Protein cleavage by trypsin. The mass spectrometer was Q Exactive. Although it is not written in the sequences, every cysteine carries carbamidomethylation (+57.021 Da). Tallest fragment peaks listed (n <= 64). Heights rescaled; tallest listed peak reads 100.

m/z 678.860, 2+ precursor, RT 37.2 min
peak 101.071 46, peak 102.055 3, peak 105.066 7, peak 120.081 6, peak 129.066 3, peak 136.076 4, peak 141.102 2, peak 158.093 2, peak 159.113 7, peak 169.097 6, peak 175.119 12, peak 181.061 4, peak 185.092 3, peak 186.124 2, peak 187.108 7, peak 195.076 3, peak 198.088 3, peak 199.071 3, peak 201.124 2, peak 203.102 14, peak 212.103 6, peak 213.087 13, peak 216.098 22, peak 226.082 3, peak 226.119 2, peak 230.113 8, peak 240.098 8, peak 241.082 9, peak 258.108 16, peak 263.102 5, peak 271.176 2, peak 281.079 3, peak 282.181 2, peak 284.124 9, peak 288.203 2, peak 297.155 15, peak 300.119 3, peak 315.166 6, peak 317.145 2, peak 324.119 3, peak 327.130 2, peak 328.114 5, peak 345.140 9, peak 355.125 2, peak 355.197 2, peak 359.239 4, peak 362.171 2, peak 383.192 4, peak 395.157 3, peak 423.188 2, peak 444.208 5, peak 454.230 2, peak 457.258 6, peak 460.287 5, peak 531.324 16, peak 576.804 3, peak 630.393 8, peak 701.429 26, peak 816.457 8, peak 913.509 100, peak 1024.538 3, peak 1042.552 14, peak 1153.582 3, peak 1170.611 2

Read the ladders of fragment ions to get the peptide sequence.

The precursor, m/z 678.860 with charge state 2+, has neutral mass 1355.705 Da.

Reading from the C-terminal end, the y series starts at water plus a proton (19.018):
y1 175.119: +156.101 = R
y2 288.203: +113.084 = L/I
y3 359.239: +71.036 = A
y4 460.287: +101.048 = T
y5 531.324: +71.037 = A
y6 630.393: +99.069 = V
y7 701.429: +71.036 = A
y8 816.457: +115.028 = D
y9 913.509: +97.052 = P
y10 1042.552: +129.043 = E
y11 1170.611: +128.059 = Q
From the last y ion up to MH+: 186.10 = maybe S + V; order not shown

With a proton (1.007) as the starting point, the b ladder from the N-terminus reads:
b2 187.108: +186.101 = maybe S + V; order not shown
b3 315.166: +128.058 = Q
b4 444.208: +129.042 = E

These steps get as far as (186.101 Da)QEPDAVATALR, leaving the gaps open. Read L as L or I.

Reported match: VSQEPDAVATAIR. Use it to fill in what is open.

VS weighs 186.100, for the gap of 186.101.
Peptide mass: 1355.704 Da (calculated).

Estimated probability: 99%
Fragment annotation:
ion	m/z
imm(Q)	101.07
imm(E)	102.06
y1-NH3	158.09
a2	159.11
b2-H2O	169.10
y1	175.12
internal PD-CO	185.09
b2	187.11
internal SQ-H2O	198.09
internal PD	213.09
internal SQ	216.10
internal QE-CO	230.11
internal QE-H2O	240.10
internal QE	258.11
y2-NH3	271.18
internal PDA	284.12
y2	288.20
b3-H2O	297.16
b3	315.17
internal SQE-H2O	327.13
internal SQE	345.14
y3	359.24
internal PDAV	383.19
b4	444.21
internal PDAVA	454.23
y9^2	457.26
y4	460.29
y5	531.32
y11-H2O^2	576.80
y6	630.39
y7	701.43
y8	816.46
y9	913.51
y10-H2O	1024.54
y10	1042.55
y11-NH3	1153.58
y11	1170.61